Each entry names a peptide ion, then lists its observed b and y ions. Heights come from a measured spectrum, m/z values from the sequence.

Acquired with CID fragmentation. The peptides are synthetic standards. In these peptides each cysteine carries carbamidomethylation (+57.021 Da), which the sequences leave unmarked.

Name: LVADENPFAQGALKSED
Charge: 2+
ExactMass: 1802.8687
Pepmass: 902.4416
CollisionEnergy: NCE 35
masses: [263.087,284.197,350.119,399.224,424.211,478.214,528.266,533.264,581.791,591.298,638.812,642.309,662.336,703.333,719.357,739.362,760.847,771.402,796.365,835.923,845.900,847.416,886.430,918.453,957.468,1065.521,1085.526,1142.548,1162.574,1213.585,1276.617,1326.669,1405.659,1454.764,1520.686,1541.796,1591.724]
heights: [1,2,11,5,1,45,14,1,4,28,4,23,9,3,57,4,14,19,77,100,6,16,13,26,23,6,30,8,75,21,23,51,13,23,13,3,9]
ion: ["y2+","b3+","y3+","b4+","y8++","y4+","b5+","y10++","y11++","y5+","y12++","b6+","y6+","y13++","y7+","b7+","y14++","b15++","y15++","b16++","y16++","y8+","b8+","y9+","b9+","y10+","b10+","b11+","y11+","b12+","y12+","b13+","y13+","b14+","y14+","b15+","y15+"]

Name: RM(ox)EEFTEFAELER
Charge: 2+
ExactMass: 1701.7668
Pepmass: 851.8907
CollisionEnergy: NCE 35
masses: [304.144,304.162,417.246,433.186,447.222,470.197,497.746,543.732,546.288,562.229,571.280,579.250,617.325,643.772,700.314,700.322,709.297,764.394,773.840,893.436,939.388,994.484,1086.456,1141.552,1157.493,1270.595,1286.536,1399.620,1399.638,1528.662,1546.673]
heights: [6,6,74,10,7,12,1,6,8,23,2,10,13,6,3,3,6,100,4,12,51,15,15,82,18,58,58,27,27,52,21]
ion: ["b2+","y2+","y3+","b3+","y7++","b7++","y8++","b8++","y4+","b4+","y9++","b9++","y5+","b10++","b11++","y11++","b5+","y6+","y12++","y7+","b7+","y8+","b8+","y9+","b9+","y10+","b10+","b11+","y11+","b12+","y12+"]

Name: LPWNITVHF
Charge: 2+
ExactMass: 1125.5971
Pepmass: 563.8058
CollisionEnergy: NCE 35
masses: [166.086,211.144,252.134,303.145,308.676,397.223,402.214,458.737,481.266,503.261,507.264,511.266,616.345,624.350,725.398,730.388,824.466,916.468,961.525,1013.520]
heights: [6,5,1,12,1,31,3,11,48,15,100,8,10,5,1,13,9,21,9,2]
ion: ["y1+","b2+","y4++","y2+","y5++","b3+","y3+","y7++","b8++","y4+","y8++","b4+","y5+","b5+","b6+","y6+","b7+","y7+","b8+","y8+"]

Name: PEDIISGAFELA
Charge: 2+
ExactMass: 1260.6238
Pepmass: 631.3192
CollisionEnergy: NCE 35
masses: [203.139,227.103,332.182,342.130,455.214,479.250,550.287,568.298,607.309,655.330,694.341,712.351,783.388,807.425,920.509,930.457,1035.536,1059.499,1172.583]
heights: [8,1,9,6,28,70,12,94,30,21,88,9,100,35,1,22,1,48,1]
ion: ["y2+","b2+","y3+","b3+","b4+","y4+","y5+","b5+","y6+","b6+","y7+","b7+","b8+","y8+","y9+","b9+","y10+","b10+","b11+"]

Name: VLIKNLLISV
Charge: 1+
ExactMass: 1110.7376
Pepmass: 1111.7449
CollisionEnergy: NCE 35
masses: [326.244,431.286,454.339,568.382,658.413,681.466,786.508,794.550,899.592,907.634,994.666,1012.677]
heights: [1,1,3,7,1,15,4,29,2,100,38,3]
ion: ["b3+","y4+","b4+","b5+","y6+","b6+","y7+","b7+","y8+","b8+","b9+","y9+"]

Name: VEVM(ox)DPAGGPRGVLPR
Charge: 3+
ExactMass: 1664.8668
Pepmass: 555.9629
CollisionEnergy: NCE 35
masses: [175.119,193.132,229.118,271.176,272.172,328.187,349.227,397.753,426.264,454.775,475.222,484.324,490.293,538.820,541.346,563.271,590.249,596.333,641.316,669.851,687.302,697.447,719.385,758.339,783.906,794.500,815.360,851.521,872.382,908.542,969.435]
heights: [2,1,19,1,2,4,1,2,9,6,7,4,3,62,32,1,7,41,10,38,6,1,100,1,6,1,1,1,2,1,1]
ion: ["y1+","y3++","b2+","y5++","y2+","b3+","y6++","y7++","y8++","y9++","b4+","y4+","y10++","y11++","y5+","b11++","b5+","y12++","b13++","y13++","b6+","y6+","y14++","b7+","y15++","y7+","b8+","y8+","b9+","y9+","b10+"]

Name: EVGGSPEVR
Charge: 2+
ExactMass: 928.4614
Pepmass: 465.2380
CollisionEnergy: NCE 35
masses: [175.119,229.118,250.645,274.187,286.140,294.161,343.161,351.182,400.717,403.230,430.193,500.283,527.246,587.315,644.336,656.289,701.358,755.357,800.426]
heights: [29,6,3,13,4,2,3,9,5,4,10,100,5,27,7,2,30,11,1]
ion: ["y1+","b2+","y4++","y2+","b3+","y5++","b4+","y7++","y8++","y3+","b5+","y4+","b6+","y5+","y6+","b7+","y7+","b8+","y8+"]

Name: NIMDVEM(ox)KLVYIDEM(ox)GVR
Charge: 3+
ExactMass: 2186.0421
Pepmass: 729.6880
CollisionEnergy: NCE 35
masses: [228.134,274.187,304.147,331.209,359.175,418.203,474.202,478.244,489.225,499.734,545.767,549.268,573.270,595.301,605.810,607.287,669.858,676.833,702.313,722.314,733.375,743.376,790.889,807.897,835.398,849.348,855.410,857.431,914.945,928.928,957.438,977.443,980.465,998.461,1006.973,1037.007,1090.527,1097.530,1189.596,1210.614,1352.659,1465.743,1580.770]
heights: [3,5,1,12,4,8,5,12,19,19,56,11,13,100,4,21,5,75,18,62,5,4,7,3,39,7,10,4,9,20,19,14,53,92,95,2,23,10,28,3,5,4,1]
ion: ["b2+","y2+","y5++","y3+","b3+","y7++","b4+","y4+","b8++","y8++","b9++","y9++","b5+","b10++","y10++","y5+","y11++","b11++","b6+","y6+","b12++","y12++","b13++","y13++","y7+","b7+","b14++","y14++","y15++","b15++","b16++","b8+","y16++","y8+","b17++","y17++","b9+","y9+","b10+","y10+","b11+","b12+","b13+"]

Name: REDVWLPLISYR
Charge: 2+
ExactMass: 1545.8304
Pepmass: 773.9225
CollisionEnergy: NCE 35
masses: [286.151,338.182,400.208,401.178,425.214,431.263,448.735,500.246,505.277,524.303,538.298,605.335,651.382,686.326,695.872,748.435,799.410,861.519,896.462,1009.547,1047.599,1122.631,1146.667,1209.663,1261.694,1372.726,1390.737]
heights: [8,2,4,77,5,1,2,11,1,1,4,2,3,16,2,32,35,11,2,14,24,16,100,5,11,14,11]
ion: ["b2+","y2+","b6++","b3+","y3+","y7++","b7++","b4+","b8++","y8++","y4+","b10++","y5+","b5+","y11++","y6+","b6+","y7+","b7+","b8+","y8+","b9+","y9+","b10+","y10+","b11+","y11+"]